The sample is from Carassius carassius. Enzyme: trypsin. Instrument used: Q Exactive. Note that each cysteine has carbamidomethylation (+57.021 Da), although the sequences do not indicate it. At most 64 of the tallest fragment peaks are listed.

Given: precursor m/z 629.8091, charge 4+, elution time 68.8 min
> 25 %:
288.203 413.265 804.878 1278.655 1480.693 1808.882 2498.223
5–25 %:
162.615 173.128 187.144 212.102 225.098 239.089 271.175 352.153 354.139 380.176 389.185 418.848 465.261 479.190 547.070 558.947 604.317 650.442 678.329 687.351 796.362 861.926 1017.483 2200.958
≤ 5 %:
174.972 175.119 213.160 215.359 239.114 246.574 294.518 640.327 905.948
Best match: QQNLSHSLQSDAYDRELQDLR [high]
Elemental formula: C104H166N34O39
Calculated mass: 2515.2051 Da
Explained intensity: 65%
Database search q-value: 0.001
Source protein: Neurofilament medium polypeptide-like (LOC113107039, A0A6P6PV22)
Order not fixed by the main ion series: Q1-L4, S5-H6, S7-L8, S10-D11, Y13-D14, R15-D19
Marked peaks: y(1) = 175.119; y(2) = 288.203; y(7)(2+) = 465.261; y(9)(2+) = 604.317; y(10) = 1278.655; y(12) = 1480.693; y(13)(2+) = 804.878; y(15) = 1808.882; y(17)(3+) = 678.329; y(2)-NH3 = 271.175; y(13)-NH3(2+) = 796.362; b(2)-H2O = 239.114; b(3)-NH3 = 354.139; b(7)-H2O(2+) = 389.185; internal-SH = 225.098